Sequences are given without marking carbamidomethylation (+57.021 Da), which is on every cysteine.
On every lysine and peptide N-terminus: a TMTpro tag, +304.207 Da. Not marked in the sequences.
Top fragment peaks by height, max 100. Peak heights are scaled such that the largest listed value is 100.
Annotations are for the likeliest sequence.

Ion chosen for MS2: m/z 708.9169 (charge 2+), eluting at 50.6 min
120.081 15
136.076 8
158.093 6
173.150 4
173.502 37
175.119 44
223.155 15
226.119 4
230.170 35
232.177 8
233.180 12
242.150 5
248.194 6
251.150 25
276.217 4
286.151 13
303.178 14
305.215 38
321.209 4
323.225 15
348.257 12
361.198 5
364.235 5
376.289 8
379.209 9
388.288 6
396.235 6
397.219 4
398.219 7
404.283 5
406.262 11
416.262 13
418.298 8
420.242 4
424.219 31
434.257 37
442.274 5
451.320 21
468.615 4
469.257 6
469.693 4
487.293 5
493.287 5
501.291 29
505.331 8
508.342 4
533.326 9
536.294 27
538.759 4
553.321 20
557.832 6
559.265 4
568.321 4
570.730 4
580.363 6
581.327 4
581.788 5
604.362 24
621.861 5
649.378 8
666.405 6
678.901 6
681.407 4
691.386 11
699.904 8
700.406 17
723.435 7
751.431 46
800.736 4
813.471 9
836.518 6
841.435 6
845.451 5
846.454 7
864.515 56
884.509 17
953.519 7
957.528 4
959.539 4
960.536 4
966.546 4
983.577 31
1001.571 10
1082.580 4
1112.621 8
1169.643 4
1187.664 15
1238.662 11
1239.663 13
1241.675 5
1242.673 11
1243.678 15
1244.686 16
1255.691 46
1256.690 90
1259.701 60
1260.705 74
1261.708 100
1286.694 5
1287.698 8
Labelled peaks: 175.119 y1, 303.178 y2, 416.262 y3, 553.321 y4, 666.405 y5, 813.471 y6, 884.509 y7, 983.577 y8, 434.257 b1, 533.326 b2, 604.362 b3, 751.431 b4, 864.515 b5, 1001.571 b6, 501.291 b6 2+, 557.832 b7 2+, 621.861 b8 2+, 158.093 y1-NH3, 286.151 y2-NH3, 536.294 y4-NH3, 649.378 y5-NH3, 966.546 y8-NH3, 406.262 a1, 505.331 a2, 723.435 a4, 836.518 a5, 700.406 precursor-NH3 2+, 364.235 internal IHI, 379.209 internal HIQ, 398.219 internal FIH, 469.257 internal AFIH, 120.081 Imm-F, 305.215 cleaved tag
Possible sequences:
- EVAFIHIQR | high
PTMs: only the fixed ones
Precursor error: -1.2 ppm
Source protein: Apical junction component 1 homolog (Ajm1, D3ZTF0)
Residues the ladder does not order: none

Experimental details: Taxon: Rattus norvegicus. Recorded for this sample: material: whole brain. Proteins were cut into peptides with trypsin. Data were collected with HCD fragmentation on Orbitrap Fusion.